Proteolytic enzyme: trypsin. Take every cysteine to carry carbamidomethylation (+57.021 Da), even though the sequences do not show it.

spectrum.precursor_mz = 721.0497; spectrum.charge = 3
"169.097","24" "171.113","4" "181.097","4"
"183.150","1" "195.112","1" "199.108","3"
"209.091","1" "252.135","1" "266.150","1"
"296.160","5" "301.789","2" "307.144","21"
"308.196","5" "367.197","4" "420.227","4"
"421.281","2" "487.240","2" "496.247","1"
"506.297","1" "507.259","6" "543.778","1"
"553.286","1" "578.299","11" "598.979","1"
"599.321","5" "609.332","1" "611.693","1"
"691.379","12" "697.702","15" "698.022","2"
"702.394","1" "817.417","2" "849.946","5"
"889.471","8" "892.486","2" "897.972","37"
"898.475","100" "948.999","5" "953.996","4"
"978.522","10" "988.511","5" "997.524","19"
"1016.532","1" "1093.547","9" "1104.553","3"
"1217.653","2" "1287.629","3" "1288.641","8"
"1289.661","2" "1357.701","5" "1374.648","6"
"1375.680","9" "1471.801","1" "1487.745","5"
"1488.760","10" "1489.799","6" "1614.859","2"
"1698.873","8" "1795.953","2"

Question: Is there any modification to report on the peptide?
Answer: No reportable modification.

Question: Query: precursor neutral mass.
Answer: 2160.127 Da, from (m/z − 1.00728) × 3.

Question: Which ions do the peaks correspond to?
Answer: y_2 +CK 307.14, y_3 +I 420.23, y_4 +S 507.26, y_5 +A 578.30, y_6 +I 691.38, y_9 +SSI 978.52, y_10 +D 1093.55, y_12 +GH 1287.63, y_13 +S 1374.65, y_14 +L 1487.75, y_17++ +PPI 897.97, b_2 +AP 169.10, b_3 +P 266.15, b_4 +T 367.20, b_14 1357.70, y_17-NH3++ 889.47, y_19-NH3++ 988.51, internal-PT-CO 171.11, internal-PT-H2O 181.10, internal-PP 195.11, internal-PT 199.11, internal-PPT 296.16, internal-PPI 308.20, internal-PPIL 421.28, internal-PTPPI 506.30

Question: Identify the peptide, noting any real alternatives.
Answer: APPTPPILSGHDSSIIASICK
Confidence in the match: 99%

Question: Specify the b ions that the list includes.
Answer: b2, b3, b4 and b14.

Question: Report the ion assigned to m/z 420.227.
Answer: m/z 420.227 is identified as y_3, representing the last 3 residues (ICK), charge 1+.